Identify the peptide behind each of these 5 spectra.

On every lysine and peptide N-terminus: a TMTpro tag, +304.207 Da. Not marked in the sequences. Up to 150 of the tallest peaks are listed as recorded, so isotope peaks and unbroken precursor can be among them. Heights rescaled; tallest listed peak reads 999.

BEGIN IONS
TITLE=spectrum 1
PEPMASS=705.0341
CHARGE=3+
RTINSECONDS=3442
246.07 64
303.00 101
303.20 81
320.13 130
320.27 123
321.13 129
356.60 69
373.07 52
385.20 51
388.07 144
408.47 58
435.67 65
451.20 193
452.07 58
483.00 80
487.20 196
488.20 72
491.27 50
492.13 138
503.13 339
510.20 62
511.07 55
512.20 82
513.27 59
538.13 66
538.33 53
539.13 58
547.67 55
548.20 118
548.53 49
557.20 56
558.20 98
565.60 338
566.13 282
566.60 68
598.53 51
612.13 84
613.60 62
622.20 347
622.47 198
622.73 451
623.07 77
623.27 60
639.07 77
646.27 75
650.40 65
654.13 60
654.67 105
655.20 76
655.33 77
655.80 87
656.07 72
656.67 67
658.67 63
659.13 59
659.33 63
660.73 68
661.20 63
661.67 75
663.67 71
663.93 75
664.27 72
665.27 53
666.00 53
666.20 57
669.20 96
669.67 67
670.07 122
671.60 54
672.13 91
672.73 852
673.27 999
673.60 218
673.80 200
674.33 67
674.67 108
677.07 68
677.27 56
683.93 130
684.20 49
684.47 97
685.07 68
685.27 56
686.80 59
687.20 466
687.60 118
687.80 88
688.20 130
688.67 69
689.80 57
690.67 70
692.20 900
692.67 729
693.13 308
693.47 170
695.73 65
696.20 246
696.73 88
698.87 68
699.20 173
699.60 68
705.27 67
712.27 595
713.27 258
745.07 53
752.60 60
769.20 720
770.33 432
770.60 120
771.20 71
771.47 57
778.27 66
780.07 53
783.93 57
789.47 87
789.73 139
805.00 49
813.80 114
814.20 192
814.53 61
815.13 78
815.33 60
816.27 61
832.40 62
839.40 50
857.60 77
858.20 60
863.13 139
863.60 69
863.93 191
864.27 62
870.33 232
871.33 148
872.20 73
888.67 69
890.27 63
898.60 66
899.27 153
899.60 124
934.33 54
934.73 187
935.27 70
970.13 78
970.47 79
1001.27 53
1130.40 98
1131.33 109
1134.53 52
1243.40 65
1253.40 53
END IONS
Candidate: FYEAGEELTGPGAVAAAR
Posterior probability: 0.90
Other candidates: none found
Mods: only the fixed ones | Chemical formula: C88[13C]7H146N22[15N]2O30 | Theoretical neutral mass: 2112.0812 Da | Bonds covered: 9 of 17 | Observed mass: 2112.080 Da
Matched peaks: {"246.07": "y2", "388.07": "y4", "487.20": "y5", "558.20": "y6", "712.27": "y8", "769.20": "y9", "870.33": "y10", "492.13": "y11²⁺", "1130.40": "b7", "622.20": "b8²⁺", "673.27": "b9²⁺", "814.20": "b13²⁺", "899.27": "b15²⁺", "934.73": "b16²⁺", "692.20": "b10-H2O²⁺", "699.20": "p-H2O³⁺", "488.20": "y5 M+1", "713.27": "y8 M+1", "770.33": "y9 M+1", "871.33": "y10 M+1"}

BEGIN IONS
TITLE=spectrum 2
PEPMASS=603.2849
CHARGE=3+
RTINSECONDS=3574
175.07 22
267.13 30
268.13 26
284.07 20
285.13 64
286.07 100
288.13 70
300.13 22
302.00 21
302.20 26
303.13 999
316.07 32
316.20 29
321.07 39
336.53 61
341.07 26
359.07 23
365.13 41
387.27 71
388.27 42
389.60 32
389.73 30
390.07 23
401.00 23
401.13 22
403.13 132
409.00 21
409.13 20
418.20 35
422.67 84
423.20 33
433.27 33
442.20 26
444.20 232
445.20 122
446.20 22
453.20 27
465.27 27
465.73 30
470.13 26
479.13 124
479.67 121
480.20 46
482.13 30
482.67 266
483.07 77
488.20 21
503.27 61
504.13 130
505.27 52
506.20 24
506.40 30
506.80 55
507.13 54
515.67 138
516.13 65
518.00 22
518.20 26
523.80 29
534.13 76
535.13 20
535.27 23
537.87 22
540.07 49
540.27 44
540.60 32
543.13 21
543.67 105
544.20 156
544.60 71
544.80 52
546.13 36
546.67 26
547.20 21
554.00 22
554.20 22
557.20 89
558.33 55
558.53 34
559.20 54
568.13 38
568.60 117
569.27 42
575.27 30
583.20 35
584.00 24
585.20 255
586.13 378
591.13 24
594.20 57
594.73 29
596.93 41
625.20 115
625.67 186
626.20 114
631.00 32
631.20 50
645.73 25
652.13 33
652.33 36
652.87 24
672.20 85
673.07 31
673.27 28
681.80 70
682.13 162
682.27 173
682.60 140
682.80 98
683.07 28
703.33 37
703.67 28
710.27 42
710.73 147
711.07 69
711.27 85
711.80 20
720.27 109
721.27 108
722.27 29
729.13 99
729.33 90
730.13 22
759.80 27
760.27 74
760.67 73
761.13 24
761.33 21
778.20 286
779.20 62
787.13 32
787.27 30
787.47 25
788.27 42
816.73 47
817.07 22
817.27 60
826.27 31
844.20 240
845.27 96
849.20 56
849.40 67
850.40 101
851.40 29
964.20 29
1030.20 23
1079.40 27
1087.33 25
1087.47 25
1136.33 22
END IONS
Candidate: GGDPFWDGPGDPMR
Posterior probability: 0.99
Other candidates: none found
Mods: only the fixed ones | Chemical formula: C74[13C]7H115N19[15N]2O24S | Theoretical neutral mass: 1806.8320 Da | Bonds covered: 9 of 13 | Observed mass: 1806.833 Da
Matched peaks: {"175.07": "y1", "403.13": "y3", "518.20": "y4", "672.20": "y6", "729.13": "y7", "844.20": "y8", "422.67": "y8²⁺", "515.67": "y9²⁺", "534.13": "b3", "631.20": "b4", "778.20": "b5", "1079.40": "b7", "1136.33": "b8", "568.60": "b8²⁺", "557.20": "y5-H2O", "535.13": "b3 M+1", "673.07": "y6 M+1", "779.20": "b5 M+1", "845.27": "y8 M+1"}

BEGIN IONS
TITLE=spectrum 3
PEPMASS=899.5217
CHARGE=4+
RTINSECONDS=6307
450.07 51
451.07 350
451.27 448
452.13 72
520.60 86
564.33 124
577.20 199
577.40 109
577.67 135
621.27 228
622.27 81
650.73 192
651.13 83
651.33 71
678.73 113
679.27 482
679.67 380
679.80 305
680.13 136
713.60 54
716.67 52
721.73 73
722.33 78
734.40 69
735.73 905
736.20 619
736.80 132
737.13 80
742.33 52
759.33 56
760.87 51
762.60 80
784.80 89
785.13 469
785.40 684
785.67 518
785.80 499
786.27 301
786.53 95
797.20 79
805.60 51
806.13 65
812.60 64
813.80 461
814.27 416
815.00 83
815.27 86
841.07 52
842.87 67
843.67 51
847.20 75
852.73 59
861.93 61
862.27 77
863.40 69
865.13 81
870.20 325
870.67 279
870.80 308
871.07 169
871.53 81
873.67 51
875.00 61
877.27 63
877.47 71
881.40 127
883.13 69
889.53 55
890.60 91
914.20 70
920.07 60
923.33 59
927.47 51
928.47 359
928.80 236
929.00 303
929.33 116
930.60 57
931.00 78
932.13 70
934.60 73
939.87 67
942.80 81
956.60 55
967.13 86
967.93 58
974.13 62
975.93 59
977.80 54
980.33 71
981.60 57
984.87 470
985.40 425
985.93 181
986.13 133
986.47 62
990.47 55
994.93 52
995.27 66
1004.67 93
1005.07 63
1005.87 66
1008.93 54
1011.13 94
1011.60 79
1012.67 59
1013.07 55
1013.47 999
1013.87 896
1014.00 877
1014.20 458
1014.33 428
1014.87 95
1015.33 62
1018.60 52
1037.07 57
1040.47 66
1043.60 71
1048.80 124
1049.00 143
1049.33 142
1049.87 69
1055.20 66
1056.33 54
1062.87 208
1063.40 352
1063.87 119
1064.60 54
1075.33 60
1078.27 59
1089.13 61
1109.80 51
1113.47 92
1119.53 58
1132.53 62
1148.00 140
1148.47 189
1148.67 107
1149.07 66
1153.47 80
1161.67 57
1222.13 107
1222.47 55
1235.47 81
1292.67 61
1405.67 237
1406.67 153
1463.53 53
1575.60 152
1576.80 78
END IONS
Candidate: TQDVEYIFGIVGIPVTEIAIAAQQLGIK
Posterior probability: 0.90
Other candidates: none found
Mods: only the fixed ones | Chemical formula: C154[13C]14H274N34[15N]4O47 | Theoretical neutral mass: 3594.0570 Da | Bonds covered: 11 of 27 | Observed mass: 3594.058 Da
Matched peaks: {"451.27": "y1", "564.33": "y2", "734.40": "y4", "928.47": "y15²⁺", "984.87": "y16²⁺", "1013.47": "y17²⁺", "1063.40": "y18²⁺", "1148.47": "y20²⁺", "1222.13": "y21²⁺", "877.47": "b5", "1040.47": "b6", "1153.47": "b7", "621.27": "y3 or a3", "452.13": "y1 M+1"}

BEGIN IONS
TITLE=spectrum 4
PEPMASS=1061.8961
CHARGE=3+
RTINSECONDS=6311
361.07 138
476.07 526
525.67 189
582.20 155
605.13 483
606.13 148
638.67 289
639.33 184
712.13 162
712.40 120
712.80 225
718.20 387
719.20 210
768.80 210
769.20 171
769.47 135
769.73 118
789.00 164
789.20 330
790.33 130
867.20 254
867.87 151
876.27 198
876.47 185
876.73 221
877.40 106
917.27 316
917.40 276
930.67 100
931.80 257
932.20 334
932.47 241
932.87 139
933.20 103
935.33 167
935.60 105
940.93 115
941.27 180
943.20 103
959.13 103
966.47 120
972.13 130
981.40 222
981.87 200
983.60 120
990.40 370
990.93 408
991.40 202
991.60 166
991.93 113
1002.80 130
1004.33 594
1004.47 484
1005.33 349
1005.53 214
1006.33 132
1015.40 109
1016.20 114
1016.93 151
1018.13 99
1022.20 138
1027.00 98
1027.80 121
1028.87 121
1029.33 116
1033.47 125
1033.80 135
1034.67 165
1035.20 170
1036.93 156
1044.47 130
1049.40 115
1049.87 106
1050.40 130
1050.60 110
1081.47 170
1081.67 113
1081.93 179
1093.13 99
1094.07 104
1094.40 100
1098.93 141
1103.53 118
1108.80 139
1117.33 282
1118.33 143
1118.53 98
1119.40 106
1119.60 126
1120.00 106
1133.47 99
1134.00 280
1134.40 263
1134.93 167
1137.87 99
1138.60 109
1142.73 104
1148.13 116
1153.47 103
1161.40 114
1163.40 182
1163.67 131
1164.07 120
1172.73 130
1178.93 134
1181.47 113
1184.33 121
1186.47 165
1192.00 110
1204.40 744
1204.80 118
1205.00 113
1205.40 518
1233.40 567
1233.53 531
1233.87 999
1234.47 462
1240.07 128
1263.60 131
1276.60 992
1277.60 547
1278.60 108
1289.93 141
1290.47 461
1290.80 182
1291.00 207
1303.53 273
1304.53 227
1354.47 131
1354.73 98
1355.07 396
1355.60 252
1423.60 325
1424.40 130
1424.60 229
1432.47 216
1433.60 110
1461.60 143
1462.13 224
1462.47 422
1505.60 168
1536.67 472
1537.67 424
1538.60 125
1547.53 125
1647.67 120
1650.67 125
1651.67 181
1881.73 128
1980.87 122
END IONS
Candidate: DLGM(+15.99)VVDLIFLNTEVSLSQALEDVSR
Posterior probability: 0.99
Other candidates: none found
Mods: oxidation on M4 | Chemical formula: C133[13C]7H232N32[15N]2O47S | Theoretical neutral mass: 3182.6705 Da | Bonds covered: 19 of 25 | Observed mass: 3182.666 Da
Matched peaks: {"361.07": "y3", "476.07": "y4", "605.13": "y5", "718.20": "y6", "789.20": "y7", "917.27": "y8", "1004.33": "y9", "1117.33": "y10", "1204.40": "y11", "1303.53": "y12", "1432.47": "y13", "1647.67": "y15", "935.33": "b6", "1050.40": "b7", "1163.40": "b8", "1276.60": "b9", "1423.60": "b10", "1536.67": "b11", "1650.67": "b12", "876.27": "b13²⁺", "940.93": "b14²⁺", "990.93": "b15²⁺", "1033.80": "b16²⁺", "1134.00": "b18²⁺", "1233.87": "b20²⁺", "1290.47": "b21²⁺", "1355.07": "b22²⁺", "1461.60": "b24²⁺", "1186.47": "y11-H2O", "606.13": "y5 M+1", "790.33": "y7 M+1", "1118.33": "y10 M+1", "1277.60": "b9 M+1", "1304.53": "y12 M+1", "1433.60": "y13 M+1", "1537.67": "b11 M+1"}

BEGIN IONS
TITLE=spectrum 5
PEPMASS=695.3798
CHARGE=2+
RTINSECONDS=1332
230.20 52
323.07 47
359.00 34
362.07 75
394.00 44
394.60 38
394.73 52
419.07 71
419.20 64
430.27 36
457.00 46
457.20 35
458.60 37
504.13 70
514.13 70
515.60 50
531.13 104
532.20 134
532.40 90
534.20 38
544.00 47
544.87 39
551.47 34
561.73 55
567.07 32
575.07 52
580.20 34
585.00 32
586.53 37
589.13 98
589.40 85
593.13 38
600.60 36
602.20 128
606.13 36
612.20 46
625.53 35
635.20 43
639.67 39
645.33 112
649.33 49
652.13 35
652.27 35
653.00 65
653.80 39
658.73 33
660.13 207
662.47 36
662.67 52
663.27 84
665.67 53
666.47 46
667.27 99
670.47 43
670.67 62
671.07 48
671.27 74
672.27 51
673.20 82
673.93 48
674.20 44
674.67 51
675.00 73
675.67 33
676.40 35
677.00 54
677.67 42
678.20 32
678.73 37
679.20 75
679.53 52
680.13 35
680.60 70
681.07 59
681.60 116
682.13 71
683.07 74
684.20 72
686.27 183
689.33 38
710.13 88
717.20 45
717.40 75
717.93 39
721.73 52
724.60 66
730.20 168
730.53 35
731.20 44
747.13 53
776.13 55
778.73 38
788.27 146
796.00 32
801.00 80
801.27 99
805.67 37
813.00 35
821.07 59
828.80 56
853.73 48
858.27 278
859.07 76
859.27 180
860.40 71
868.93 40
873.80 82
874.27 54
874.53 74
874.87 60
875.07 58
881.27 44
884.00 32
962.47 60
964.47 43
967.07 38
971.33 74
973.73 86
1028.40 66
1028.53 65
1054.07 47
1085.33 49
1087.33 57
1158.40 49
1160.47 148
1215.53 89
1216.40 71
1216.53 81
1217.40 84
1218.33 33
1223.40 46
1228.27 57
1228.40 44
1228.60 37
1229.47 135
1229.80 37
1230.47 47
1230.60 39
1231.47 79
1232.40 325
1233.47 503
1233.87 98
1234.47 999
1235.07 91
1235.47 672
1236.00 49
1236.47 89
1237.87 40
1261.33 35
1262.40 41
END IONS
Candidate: GGLGAGAAGGGGAGR
Posterior probability: 0.99
Other candidates: none found
Mods: only the fixed ones | Chemical formula: C50[13C]7H97N19[15N]2O19 | Theoretical neutral mass: 1388.7445 Da | Bonds covered: 10 of 14 | Observed mass: 1388.745 Da
Matched peaks: {"531.13": "y7", "602.20": "y8", "673.20": "y9", "730.20": "y10", "801.27": "y11", "858.27": "y12", "971.33": "y13", "1028.40": "y14", "362.07": "b1", "419.07": "b2", "532.20": "b3", "589.13": "b4", "660.13": "b5", "717.20": "b6", "788.27": "b7", "1158.40": "b13", "1215.53": "b14", "689.33": "a6", "686.27": "p-H2O²⁺", "1216.40": "b14 M+1"}

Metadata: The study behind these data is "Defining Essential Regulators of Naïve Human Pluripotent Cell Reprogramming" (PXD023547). The sample material stems from Homo sapiens. Sample conditions: material: pluripotent stem cell chromatin; extract: anti-PCGF3+5 chromatin immunoprecipitation (RIME). Proteins were subjected to digestion with trypsin. These are CID spectra acquired on Orbitrap Fusion Lumos. Fragments were measured at unit resolution, so match them within 0.5 m/z.